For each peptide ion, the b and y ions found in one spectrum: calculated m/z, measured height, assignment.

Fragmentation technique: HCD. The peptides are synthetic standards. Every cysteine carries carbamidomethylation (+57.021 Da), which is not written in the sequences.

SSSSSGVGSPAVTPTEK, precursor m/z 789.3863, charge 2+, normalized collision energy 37
```
mz 147.113; RelativeIntensity 5; annotation y(1)
mz 175.071; RelativeIntensity 15; annotation b(2)
mz 262.103; RelativeIntensity 3; annotation b(3)
mz 276.155; RelativeIntensity 11; annotation y(2)
mz 349.135; RelativeIntensity 1; annotation b(4)
mz 377.203; RelativeIntensity 12; annotation y(3)
mz 421.735; RelativeIntensity 2; annotation y(8)²⁺
mz 474.256; RelativeIntensity 100; annotation y(4)
mz 493.189; RelativeIntensity 2; annotation b(6)
mz 575.304; RelativeIntensity 42; annotation y(5)
mz 592.257; RelativeIntensity 1; annotation b(7)
mz 674.372; RelativeIntensity 8; annotation y(6)
mz 736.311; RelativeIntensity 1; annotation b(9)
mz 745.409; RelativeIntensity 3; annotation y(7)
mz 842.462; RelativeIntensity 34; annotation y(8)
mz 929.494; RelativeIntensity 7; annotation y(9)
mz 986.515; RelativeIntensity 27; annotation y(10)
mz 1085.584; RelativeIntensity 4; annotation y(11)
mz 1142.605; RelativeIntensity 5; annotation y(12)
mz 1229.637; RelativeIntensity 4; annotation y(13)
mz 1316.669; RelativeIntensity 1; annotation y(14)
mz 1403.701; RelativeIntensity 1; annotation y(15)
```

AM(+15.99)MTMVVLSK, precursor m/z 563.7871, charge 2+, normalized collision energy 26
```
mz 147.113; RelativeIntensity 4; annotation y(1)
mz 219.080; RelativeIntensity 51; annotation b(2)
mz 234.145; RelativeIntensity 13; annotation y(2)
mz 347.229; RelativeIntensity 11; annotation y(3)
mz 350.120; RelativeIntensity 7; annotation b(3)
mz 446.297; RelativeIntensity 10; annotation y(4)
mz 451.168; RelativeIntensity 3; annotation b(4)
mz 454.751; RelativeIntensity 1; annotation y(8)²⁺
mz 528.269; RelativeIntensity 14; annotation y(9)²⁺
mz 545.366; RelativeIntensity 8; annotation y(5)
mz 582.208; RelativeIntensity 1; annotation b(5)
mz 676.406; RelativeIntensity 15; annotation y(6)
mz 681.277; RelativeIntensity 2; annotation b(6)
mz 777.454; RelativeIntensity 40; annotation y(7)
mz 780.345; RelativeIntensity 3; annotation b(7)
mz 893.429; RelativeIntensity 1; annotation b(8)
mz 908.494; RelativeIntensity 100; annotation y(8)
mz 1055.530; RelativeIntensity 1; annotation y(9)
```

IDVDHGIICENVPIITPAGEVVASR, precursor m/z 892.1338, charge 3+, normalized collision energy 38
```
mz 175.119; RelativeIntensity 17; annotation y(1)
mz 229.118; RelativeIntensity 8; annotation b(2)
mz 262.151; RelativeIntensity 3; annotation y(2)
mz 328.187; RelativeIntensity 3; annotation b(3)
mz 333.188; RelativeIntensity 4; annotation y(3)
mz 432.257; RelativeIntensity 7; annotation y(4)
mz 443.243; RelativeIntensity 11; annotation y(9)²⁺
mz 493.767; RelativeIntensity 3; annotation y(10)²⁺
mz 531.325; RelativeIntensity 13; annotation y(5)
mz 580.273; RelativeIntensity 11; annotation b(5)
mz 637.294; RelativeIntensity 34; annotation b(6)
mz 660.367; RelativeIntensity 2; annotation y(6)
mz 683.327; RelativeIntensity 7; annotation b(12)²⁺
mz 717.389; RelativeIntensity 16; annotation y(7)
mz 750.378; RelativeIntensity 49; annotation b(7)
mz 788.426; RelativeIntensity 15; annotation y(8)
mz 863.462; RelativeIntensity 32; annotation b(8)
mz 885.479; RelativeIntensity 100; annotation y(9)
mz 986.527; RelativeIntensity 37; annotation y(10)
mz 1023.493; RelativeIntensity 9; annotation b(9)
mz 1099.611; RelativeIntensity 30; annotation y(11)
mz 1152.535; RelativeIntensity 9; annotation b(10)
mz 1212.695; RelativeIntensity 8; annotation y(12)
mz 1266.578; RelativeIntensity 23; annotation b(11)
mz 1309.747; RelativeIntensity 55; annotation y(13)
mz 1365.647; RelativeIntensity 14; annotation b(12)
```

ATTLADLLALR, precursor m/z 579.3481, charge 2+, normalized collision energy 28
```
mz 173.092; RelativeIntensity 16; annotation b(2)
mz 175.119; RelativeIntensity 8; annotation y(1)
mz 274.140; RelativeIntensity 8; annotation b(3)
mz 288.203; RelativeIntensity 8; annotation y(2)
mz 359.240; RelativeIntensity 23; annotation y(3)
mz 387.224; RelativeIntensity 7; annotation b(4)
mz 472.324; RelativeIntensity 14; annotation y(4)
mz 493.306; RelativeIntensity 11; annotation y(9)²⁺
mz 585.408; RelativeIntensity 15; annotation y(5)
mz 686.372; RelativeIntensity 5; annotation b(7)
mz 700.435; RelativeIntensity 50; annotation y(6)
mz 771.472; RelativeIntensity 100; annotation y(7)
mz 884.556; RelativeIntensity 28; annotation y(8)
mz 985.604; RelativeIntensity 28; annotation y(9)
```

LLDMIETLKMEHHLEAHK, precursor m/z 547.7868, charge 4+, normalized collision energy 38
```
mz 147.113; RelativeIntensity 100; annotation y(1)
mz 227.175; RelativeIntensity 60; annotation b(2)
mz 284.172; RelativeIntensity 50; annotation y(2)
mz 342.202; RelativeIntensity 14; annotation b(3)
mz 355.209; RelativeIntensity 43; annotation y(3)
mz 367.701; RelativeIntensity 13; annotation y(6)²⁺
mz 484.251; RelativeIntensity 41; annotation y(4)
mz 597.336; RelativeIntensity 43; annotation y(5)
mz 630.319; RelativeIntensity 48; annotation y(10)²⁺
mz 734.394; RelativeIntensity 53; annotation y(6)
mz 737.385; RelativeIntensity 18; annotation y(12)²⁺
mz 801.906; RelativeIntensity 19; annotation y(13)²⁺
mz 871.453; RelativeIntensity 31; annotation y(7)
mz 981.482; RelativeIntensity 13; annotation y(16)²⁺
mz 1000.496; RelativeIntensity 17; annotation y(8)
mz 1131.536; RelativeIntensity 38; annotation y(9)
```

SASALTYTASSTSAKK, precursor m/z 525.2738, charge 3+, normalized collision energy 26
```
mz 147.113; RelativeIntensity 2; annotation y(1)
mz 159.076; RelativeIntensity 26; annotation b(2)
mz 246.108; RelativeIntensity 4; annotation b(3)
mz 275.208; RelativeIntensity 1; annotation y(2)
mz 311.182; RelativeIntensity 1; annotation y(6)²⁺
mz 317.146; RelativeIntensity 1; annotation b(4)
mz 346.245; RelativeIntensity 1; annotation y(3)
mz 354.698; RelativeIntensity 2; annotation y(7)²⁺
mz 390.217; RelativeIntensity 2; annotation y(8)²⁺
mz 430.230; RelativeIntensity 1; annotation b(5)
mz 433.277; RelativeIntensity 1; annotation y(4)
mz 440.740; RelativeIntensity 2; annotation y(9)²⁺
mz 522.272; RelativeIntensity 5; annotation y(10)²⁺
mz 531.277; RelativeIntensity 1; annotation b(6)
mz 534.325; RelativeIntensity 2; annotation y(5)
mz 572.796; RelativeIntensity 19; annotation y(11)²⁺
mz 621.357; RelativeIntensity 4; annotation y(6)
mz 629.338; RelativeIntensity 25; annotation y(12)²⁺
mz 664.856; RelativeIntensity 14; annotation y(13)²⁺
mz 694.341; RelativeIntensity 1; annotation b(7)
mz 708.372; RelativeIntensity 100; annotation y(14)²⁺
mz 743.891; RelativeIntensity 6; annotation y(15)²⁺
mz 779.426; RelativeIntensity 8; annotation y(8)
mz 880.473; RelativeIntensity 12; annotation y(9)
mz 1043.537; RelativeIntensity 7; annotation y(10)
mz 1144.584; RelativeIntensity 5; annotation y(11)
mz 1257.668; RelativeIntensity 1; annotation y(12)
```

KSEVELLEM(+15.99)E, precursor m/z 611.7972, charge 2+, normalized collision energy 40
```
mz 148.060; RelativeIntensity 45; annotation y(1)
mz 216.134; RelativeIntensity 11; annotation b(2)
mz 295.096; RelativeIntensity 100; annotation y(2)
mz 345.177; RelativeIntensity 18; annotation b(3)
mz 424.138; RelativeIntensity 5; annotation y(3)
mz 444.245; RelativeIntensity 18; annotation b(4)
mz 537.222; RelativeIntensity 1; annotation y(4)
mz 573.288; RelativeIntensity 32; annotation b(5)
mz 686.372; RelativeIntensity 75; annotation b(6)
mz 799.456; RelativeIntensity 37; annotation b(7)
mz 928.499; RelativeIntensity 24; annotation b(8)
```

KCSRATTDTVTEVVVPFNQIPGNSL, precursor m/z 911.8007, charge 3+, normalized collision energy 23
```
mz 219.134; RelativeIntensity 3; annotation y(2)
mz 333.177; RelativeIntensity 2; annotation y(3)
mz 487.251; RelativeIntensity 100; annotation y(5)
mz 560.774; RelativeIntensity 3; annotation b(10)²⁺
mz 611.298; RelativeIntensity 3; annotation b(11)²⁺
mz 675.820; RelativeIntensity 8; annotation b(12)²⁺
mz 725.354; RelativeIntensity 21; annotation b(13)²⁺
mz 774.888; RelativeIntensity 35; annotation b(14)²⁺
mz 824.422; RelativeIntensity 44; annotation b(15)²⁺
mz 1003.504; RelativeIntensity 2; annotation b(18)²⁺
mz 1067.533; RelativeIntensity 13; annotation b(19)²⁺
mz 1086.558; RelativeIntensity 16; annotation y(10)
mz 1120.542; RelativeIntensity 1; annotation b(10)
mz 1124.076; RelativeIntensity 50; annotation b(20)²⁺
mz 1185.626; RelativeIntensity 4; annotation y(11)
```

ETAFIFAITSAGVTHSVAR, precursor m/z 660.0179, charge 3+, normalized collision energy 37
```
mz 175.119; RelativeIntensity 27; annotation y(1)
mz 231.098; RelativeIntensity 10; annotation b(2)
mz 246.156; RelativeIntensity 6; annotation y(2)
mz 302.135; RelativeIntensity 20; annotation b(3)
mz 413.730; RelativeIntensity 6; annotation y(8)²⁺
mz 432.257; RelativeIntensity 8; annotation y(4)
mz 492.765; RelativeIntensity 11; annotation y(10)²⁺
mz 543.289; RelativeIntensity 27; annotation y(11)²⁺
mz 569.315; RelativeIntensity 8; annotation y(5)
mz 599.831; RelativeIntensity 7; annotation y(12)²⁺
mz 635.349; RelativeIntensity 5; annotation y(13)²⁺
mz 670.363; RelativeIntensity 41; annotation y(6)
mz 769.432; RelativeIntensity 8; annotation y(7)
mz 826.453; RelativeIntensity 60; annotation y(8)
mz 897.490; RelativeIntensity 41; annotation y(9)
mz 984.522; RelativeIntensity 71; annotation y(10)
mz 1085.570; RelativeIntensity 100; annotation y(11)
mz 1198.654; RelativeIntensity 22; annotation y(12)
mz 1269.691; RelativeIntensity 9; annotation y(13)
```

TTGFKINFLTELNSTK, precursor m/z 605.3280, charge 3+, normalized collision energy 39
```
mz 147.113; RelativeIntensity 29; annotation y(1)
mz 203.103; RelativeIntensity 62; annotation b(2)
mz 225.121; RelativeIntensity 3; annotation y(4)²⁺
mz 248.160; RelativeIntensity 26; annotation y(2)
mz 260.124; RelativeIntensity 5; annotation b(3)
mz 335.193; RelativeIntensity 45; annotation y(3)
mz 407.193; RelativeIntensity 7; annotation b(4)
mz 449.235; RelativeIntensity 52; annotation y(4)
mz 535.287; RelativeIntensity 4; annotation b(5)
mz 562.311; RelativeIntensity 62; annotation b(10)²⁺
mz 562.320; RelativeIntensity 62; annotation y(5)
mz 648.372; RelativeIntensity 10; annotation b(6)
mz 691.362; RelativeIntensity 40; annotation y(6)
mz 704.396; RelativeIntensity 2; annotation y(12)²⁺
mz 762.414; RelativeIntensity 30; annotation b(7)
mz 792.410; RelativeIntensity 100; annotation y(7)
mz 905.494; RelativeIntensity 20; annotation y(8)
mz 909.483; RelativeIntensity 23; annotation b(8)
mz 1052.562; RelativeIntensity 8; annotation y(9)
mz 1166.605; RelativeIntensity 13; annotation y(10)
mz 1279.689; RelativeIntensity 6; annotation y(11)
```